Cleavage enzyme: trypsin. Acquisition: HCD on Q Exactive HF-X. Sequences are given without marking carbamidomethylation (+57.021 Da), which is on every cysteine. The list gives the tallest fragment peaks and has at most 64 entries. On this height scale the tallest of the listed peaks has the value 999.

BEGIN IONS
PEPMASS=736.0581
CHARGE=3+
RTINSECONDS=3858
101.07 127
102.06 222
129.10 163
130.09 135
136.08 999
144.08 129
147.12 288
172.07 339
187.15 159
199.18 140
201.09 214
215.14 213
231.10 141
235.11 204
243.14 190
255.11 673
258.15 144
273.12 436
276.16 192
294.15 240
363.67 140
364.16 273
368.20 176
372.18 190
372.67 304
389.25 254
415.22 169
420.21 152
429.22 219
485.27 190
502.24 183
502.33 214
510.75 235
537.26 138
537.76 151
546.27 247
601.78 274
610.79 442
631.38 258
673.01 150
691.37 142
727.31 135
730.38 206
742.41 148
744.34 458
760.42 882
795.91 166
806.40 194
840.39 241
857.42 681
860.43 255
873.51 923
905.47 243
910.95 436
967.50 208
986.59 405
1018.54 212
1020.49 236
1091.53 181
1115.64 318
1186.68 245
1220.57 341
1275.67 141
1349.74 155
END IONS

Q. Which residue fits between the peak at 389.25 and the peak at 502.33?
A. The distance between the peaks is 113.08, which fits the residue mass of leucine or isoleucine (L/I), 113.08.

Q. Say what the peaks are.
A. y1 at 147.12 | y2 at 276.16 | y3 at 389.25 | y4 at 502.33 | y5 at 631.38 | y6 at 760.42 | y7 at 873.51 | y8 at 986.59 | y9 at 1115.64 | y10 at 1186.68 | y11 at 1349.74 | b6 at 744.34 | b6++ at 372.67 | b7 at 857.42 | b7++ at 429.22 | b8 at 1020.49 | b8++ at 510.75 | b9 at 1091.53 | b9++ at 546.27 | b10 at 1220.57 | b10++ at 610.79 | y1-H2O at 129.10 | y1-NH3 at 130.09 | y2-H2O at 258.15 | y6-H2O at 742.41 | b6-NH3 at 727.31 | b6-H2O++ at 363.67 | b6-NH3++ at 364.16 | b7-NH3 at 840.39 | b7-H2O++ at 420.21 | b8-NH3++ at 502.24 | b9-H2O++ at 537.26 | b9-NH3++ at 537.76 | b10-H2O++ at 601.78 | a1 at 101.07 | prec-NH3+++ at 730.38 | internal AE at 201.09 | internal EI-CO at 215.14 | internal YA at 235.11 | internal EI at 243.14 | internal IEE at 372.18 | internal ELIE at 485.27 | imm. E at 102.06 | imm. Y at 136.08

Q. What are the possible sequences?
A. QSERNEIYAELIEELLEK (firm)
Looks chimeric with: NGTLTEESVQEIVDHFIM(+15.99)K, charge 3, m/z 736.03; its peaks: b2 at 172.07 | b3 at 273.12 | y2 at 294.15 | y5 at 691.37 | y6 at 806.40 | y7 at 905.47